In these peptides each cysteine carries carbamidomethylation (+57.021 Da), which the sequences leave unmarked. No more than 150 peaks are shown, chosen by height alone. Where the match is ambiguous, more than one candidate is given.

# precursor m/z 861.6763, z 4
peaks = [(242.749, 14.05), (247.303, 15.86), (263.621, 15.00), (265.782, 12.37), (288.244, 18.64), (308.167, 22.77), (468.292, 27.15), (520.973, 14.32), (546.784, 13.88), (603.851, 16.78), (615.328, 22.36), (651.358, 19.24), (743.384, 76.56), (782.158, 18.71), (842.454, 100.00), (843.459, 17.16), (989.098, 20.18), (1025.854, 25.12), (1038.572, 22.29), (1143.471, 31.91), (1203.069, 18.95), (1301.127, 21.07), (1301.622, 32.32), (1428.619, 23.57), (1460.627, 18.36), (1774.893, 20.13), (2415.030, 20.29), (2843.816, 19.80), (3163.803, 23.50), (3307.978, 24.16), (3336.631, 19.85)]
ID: RTPLM(+15.99)QVPVLVDLN(+0.98)GNHLWVNCEQQYSSK as its M+1 isotope
Probability correct: 75%
Competing matches: RTPLM(+15.99)QVPVLVDLNGN(+0.98)HLWVNCEQQYSSK as its M+1 isotope 15%
From protein: Basic 7S globulin (BG, P13917)
Identified fragments (first sequence): b5^2+ at 308.167, b4 at 468.292, b5 at 615.328, b6 at 743.384, b7 at 842.454, b7 isotope at 843.459, b9 at 1038.572, y9 at 1143.471, y20^2+ at 1203.069, y22^2+ at 1301.127, y22^2+ isotope at 1301.622, y11 at 1428.619

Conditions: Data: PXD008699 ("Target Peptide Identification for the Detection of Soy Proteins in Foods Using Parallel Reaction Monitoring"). The sample material stems from Glycine max. Digestion: trypsin. Mass spectrometer Q Exactive, fragmentation HCD.